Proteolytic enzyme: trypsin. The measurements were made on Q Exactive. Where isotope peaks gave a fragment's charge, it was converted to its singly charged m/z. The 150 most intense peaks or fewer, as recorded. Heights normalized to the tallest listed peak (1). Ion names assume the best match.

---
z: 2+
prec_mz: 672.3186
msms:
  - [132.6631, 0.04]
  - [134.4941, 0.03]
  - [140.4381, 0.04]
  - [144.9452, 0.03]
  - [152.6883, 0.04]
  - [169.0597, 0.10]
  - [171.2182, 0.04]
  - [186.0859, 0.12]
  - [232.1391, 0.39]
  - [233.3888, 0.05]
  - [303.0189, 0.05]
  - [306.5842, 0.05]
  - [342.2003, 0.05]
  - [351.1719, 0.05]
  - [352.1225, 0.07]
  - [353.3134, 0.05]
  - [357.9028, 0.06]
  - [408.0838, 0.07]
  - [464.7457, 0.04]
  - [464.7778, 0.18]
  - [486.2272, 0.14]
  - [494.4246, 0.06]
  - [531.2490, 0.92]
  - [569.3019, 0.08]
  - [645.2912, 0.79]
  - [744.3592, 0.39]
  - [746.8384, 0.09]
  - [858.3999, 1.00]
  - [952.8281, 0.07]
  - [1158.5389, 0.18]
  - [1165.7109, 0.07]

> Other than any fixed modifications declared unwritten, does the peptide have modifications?
No reportable modification.

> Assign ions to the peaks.
m/z 232.1391: y_2 +GR
m/z 531.2490: y_5 +PSD
m/z 645.2912: y_6 +N
m/z 744.3592: y_7 +V
m/z 858.3999: y_8 +N
m/z 1158.5389: y_11 +SNV
m/z 186.0859: b_2 +GQ
m/z 486.2272: b_5 +SNV
m/z 169.0597: b_2-NH3

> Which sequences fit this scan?
GQSNVNVNPSDGR 99%

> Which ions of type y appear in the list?
y2, y5, y6, y7, y8 and y11.

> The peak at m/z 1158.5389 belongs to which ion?
The signal at m/z 1158.5389 is annotated y_11: the last 11 residues (SNVNVNPSDGR), charge 1+.